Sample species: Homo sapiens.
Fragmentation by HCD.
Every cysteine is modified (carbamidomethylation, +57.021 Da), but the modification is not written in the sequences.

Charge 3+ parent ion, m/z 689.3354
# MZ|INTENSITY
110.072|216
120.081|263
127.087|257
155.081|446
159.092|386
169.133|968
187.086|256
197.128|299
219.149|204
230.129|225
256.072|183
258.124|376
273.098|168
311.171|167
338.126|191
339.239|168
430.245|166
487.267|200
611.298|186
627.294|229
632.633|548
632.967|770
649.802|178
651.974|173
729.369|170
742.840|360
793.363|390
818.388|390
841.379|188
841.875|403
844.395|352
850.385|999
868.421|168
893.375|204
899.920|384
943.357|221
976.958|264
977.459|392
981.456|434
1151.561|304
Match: IGPVNTWM[Oxidation]GLHDQNGPWK, firm, 99%
Chemical formula: C93H136N26O26S; Monoisotopic mass: 2064.9840 Da; Share of listed intensity explained: 75%; Backbone bonds with an ion: 13 of 17; Protein match: Asialoglycoprotein receptor 1 (ASGR1, P07306); Residues: 205-222; Taxon: Homo sapiens; Residues whose order the peaks leave open: G9-L10, Q13-N14, P16-K18
What each peak is: y3 +PWK = 430.245; y4 +G = 487.267; y6 +QN = 729.369; y7 +D = 844.395; y8 +H = 981.456; y10 +GL = 1151.561; y11^2+ +M[Oxidation] = 649.802; y12^2+ +W = 742.840; y13^2+ +T = 793.363; y14^2+ +N = 850.385; y15^2+ +V = 899.920; y16^3+ +P = 632.633; y17^2+ +G = 976.958; y14-CH4SO^2+ = 818.388; y14-H2O^2+ = 841.379; y14-NH3^2+ = 841.875; int. GP-CO = 127.087; int. GP = 155.081; int. PV-CO = 169.133; int. PV = 197.128; int. PVN = 311.171; immonium H = 110.072; immonium W = 159.092; y16^3+ M+1 = 632.967; y17^2+ M+1 = 977.459